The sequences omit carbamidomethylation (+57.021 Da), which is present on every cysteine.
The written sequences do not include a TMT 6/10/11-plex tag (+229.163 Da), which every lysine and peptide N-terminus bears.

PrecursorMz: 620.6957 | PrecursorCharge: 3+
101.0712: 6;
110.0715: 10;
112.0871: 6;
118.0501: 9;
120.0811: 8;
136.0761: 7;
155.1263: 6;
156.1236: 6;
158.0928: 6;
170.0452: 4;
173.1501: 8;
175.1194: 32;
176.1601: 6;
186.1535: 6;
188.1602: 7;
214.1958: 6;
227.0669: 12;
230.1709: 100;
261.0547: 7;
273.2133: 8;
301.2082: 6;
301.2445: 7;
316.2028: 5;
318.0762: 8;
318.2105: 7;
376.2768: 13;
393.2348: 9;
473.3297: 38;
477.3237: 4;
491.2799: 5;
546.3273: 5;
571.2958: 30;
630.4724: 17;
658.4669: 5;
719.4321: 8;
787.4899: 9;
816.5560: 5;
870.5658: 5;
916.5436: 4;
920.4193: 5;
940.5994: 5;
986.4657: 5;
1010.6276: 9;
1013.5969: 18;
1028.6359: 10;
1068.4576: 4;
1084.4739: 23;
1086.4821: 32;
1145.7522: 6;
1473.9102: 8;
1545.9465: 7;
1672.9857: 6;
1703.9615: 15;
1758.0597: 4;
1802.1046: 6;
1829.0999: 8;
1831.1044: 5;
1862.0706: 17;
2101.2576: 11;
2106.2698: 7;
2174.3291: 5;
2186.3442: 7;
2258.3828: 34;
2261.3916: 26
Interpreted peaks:
mz,ion
230.17,cleaved tag
175.12,y1
1013.60,y7
393.23,b1
719.43,b4
136.08,imm. Y
158.09,y1-NH3
101.07,imm. Q
112.09,imm. R-NH3
916.54,y6
Sequence: YLVNQPPSKAER
Chance of being right: 90%
Also possible: none found
Molecular formula: C78[13C]8H140N20[15N]2O23; Precursor error: -1.0 ppm; Bond coverage: 5 of 11; From protein: Long-chain fatty acid transport protein 3 (SLC27A3, Q5K4L6); Residues: 381-392; Neutral mass: 1859.065 Da; Stretches of unproven order: L2-N4, P7-E11

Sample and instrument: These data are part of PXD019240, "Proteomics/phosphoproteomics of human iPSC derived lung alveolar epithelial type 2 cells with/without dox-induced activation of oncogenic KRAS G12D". Source species: Homo sapiens. Sample conditions: strain: iPSC line with NKX2-1 GFP and SFTPC tdTomato reporters; material: iPSC-derived alveolar epithelial type 2 cells; genotype: doxycycline-inducible KRAS G12D in AAVS1; extract: whole proteome; tmt mix: doxycycline vs vehicle. The proteins underwent trypsin digestion. The data come from Q Exactive HF-X. Processing: isotope clusters collapsed and converted to charge 1; other peaks left as measured.